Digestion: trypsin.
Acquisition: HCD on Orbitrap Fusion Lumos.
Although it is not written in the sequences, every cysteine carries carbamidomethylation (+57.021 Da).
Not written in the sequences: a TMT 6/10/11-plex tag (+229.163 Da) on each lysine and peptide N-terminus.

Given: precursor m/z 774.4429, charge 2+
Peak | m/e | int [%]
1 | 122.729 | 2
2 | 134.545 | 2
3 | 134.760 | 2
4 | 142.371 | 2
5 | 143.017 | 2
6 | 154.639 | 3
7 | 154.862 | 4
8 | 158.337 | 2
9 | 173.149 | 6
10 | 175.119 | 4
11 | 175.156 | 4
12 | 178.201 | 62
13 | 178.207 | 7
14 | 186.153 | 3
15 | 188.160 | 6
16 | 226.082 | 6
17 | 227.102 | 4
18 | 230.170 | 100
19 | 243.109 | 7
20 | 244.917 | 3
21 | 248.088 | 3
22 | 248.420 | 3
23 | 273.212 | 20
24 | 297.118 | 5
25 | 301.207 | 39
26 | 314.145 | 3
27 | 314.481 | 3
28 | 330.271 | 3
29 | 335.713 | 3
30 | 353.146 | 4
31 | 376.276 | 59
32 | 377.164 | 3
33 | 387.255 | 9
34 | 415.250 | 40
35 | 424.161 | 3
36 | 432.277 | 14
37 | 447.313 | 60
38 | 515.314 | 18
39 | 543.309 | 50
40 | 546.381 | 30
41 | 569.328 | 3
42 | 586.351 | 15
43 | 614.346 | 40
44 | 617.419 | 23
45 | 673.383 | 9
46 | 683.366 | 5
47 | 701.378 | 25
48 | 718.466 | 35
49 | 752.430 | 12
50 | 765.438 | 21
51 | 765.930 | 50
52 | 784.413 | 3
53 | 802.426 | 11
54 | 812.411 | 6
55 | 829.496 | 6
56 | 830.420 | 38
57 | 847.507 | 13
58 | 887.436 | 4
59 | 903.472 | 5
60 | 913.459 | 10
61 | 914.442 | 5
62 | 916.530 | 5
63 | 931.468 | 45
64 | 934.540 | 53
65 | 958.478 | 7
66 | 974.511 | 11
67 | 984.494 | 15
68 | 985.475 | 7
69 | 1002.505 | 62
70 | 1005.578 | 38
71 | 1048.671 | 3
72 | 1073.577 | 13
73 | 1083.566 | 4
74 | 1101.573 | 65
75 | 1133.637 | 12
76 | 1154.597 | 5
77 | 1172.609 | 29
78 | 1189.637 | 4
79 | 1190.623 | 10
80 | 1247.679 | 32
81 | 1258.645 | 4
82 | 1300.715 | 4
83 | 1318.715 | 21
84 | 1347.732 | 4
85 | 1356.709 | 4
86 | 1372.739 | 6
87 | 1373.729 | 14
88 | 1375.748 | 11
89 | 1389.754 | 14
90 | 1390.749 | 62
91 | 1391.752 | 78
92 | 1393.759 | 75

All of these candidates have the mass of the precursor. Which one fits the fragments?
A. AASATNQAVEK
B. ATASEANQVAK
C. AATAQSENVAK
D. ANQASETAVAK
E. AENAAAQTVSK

Selected: D, ANQASETAVAK.

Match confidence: 99%
Interpreted peaks: 230.170: intact tag, 1101.573: b9, 1002.505: b8, 447.313: y2, 376.276: y1, 934.540: y7, 543.309: b3, 765.930: precursor-NH3²⁺, 931.468: b7, 415.250: b2, 614.346: b4, 301.207: b1, 1005.578: y8, 830.420: b6, 718.466: y5, 1247.679: y10, 546.381: y3, 1172.609: b10, 701.378: b5, 617.419: y4, 765.438: precursor-H2O²⁺, 273.212: a1, 515.314: a3, 586.351: a4, 984.494: b8-H2O, 1073.577: a9, 847.507: y6, 1133.637: y9, 974.511: a8, 802.426: a6, 913.459: b7-H2O, 673.383: a5, 387.255: a2, 243.109: internal-NQ, 985.475: b8-NH3, 812.411: b6-H2O, 829.496: y6-H2O, 1154.597: b10-H2O, 916.530: y7-H2O, 914.442: b7-NH3, 903.472: a7, 683.366: b5-H2O, 1083.566: b9-H2O, 314.145: internal-NQA